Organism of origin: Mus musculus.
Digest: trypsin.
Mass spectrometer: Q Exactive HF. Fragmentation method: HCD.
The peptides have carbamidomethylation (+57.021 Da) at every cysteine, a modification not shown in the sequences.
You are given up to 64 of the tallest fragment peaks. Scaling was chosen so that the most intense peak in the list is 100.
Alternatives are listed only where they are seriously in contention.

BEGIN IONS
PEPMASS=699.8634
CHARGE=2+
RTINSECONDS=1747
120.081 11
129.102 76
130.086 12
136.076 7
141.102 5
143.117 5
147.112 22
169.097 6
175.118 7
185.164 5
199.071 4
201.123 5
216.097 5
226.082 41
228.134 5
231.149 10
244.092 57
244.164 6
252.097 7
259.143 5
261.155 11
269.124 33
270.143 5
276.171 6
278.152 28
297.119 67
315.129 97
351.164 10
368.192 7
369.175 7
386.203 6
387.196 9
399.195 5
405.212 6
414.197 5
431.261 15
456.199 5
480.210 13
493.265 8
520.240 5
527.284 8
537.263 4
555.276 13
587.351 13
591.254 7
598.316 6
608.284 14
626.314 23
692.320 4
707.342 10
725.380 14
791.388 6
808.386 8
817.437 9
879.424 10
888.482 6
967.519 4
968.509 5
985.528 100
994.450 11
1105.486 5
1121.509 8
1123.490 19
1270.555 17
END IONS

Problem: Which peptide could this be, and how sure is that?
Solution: ENAVPATEGVAVNK
Estimated probability: 99%

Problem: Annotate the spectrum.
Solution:
147.112	y1
261.155	y2
431.261	y4
587.351	y6
817.437	y8
888.482	y9
985.528	y10
493.265	y10++
244.092	b2
315.129	b3
414.197	b4
129.102	y1-H2O
130.086	y1-NH3
967.519	y10-H2O
968.509	y10-NH3
226.082	b2-H2O
297.119	b3-H2O
216.097	a2
386.203	a4
141.102	int. PA-CO
169.097	int. PA
228.134	int. GVA
270.143	int. PAT
555.276	int. PATEGV
Likely interfering peptide: KFEDATVQSDMK [z=2] - b2 276.171, y2 278.152, b3 405.212, y4 480.210, b4 520.240, b6 692.320, y6 707.342, b7 791.388, y7 808.386, y8 879.424, y9 994.450, b10 1121.509, y10 1123.490, y11 1270.555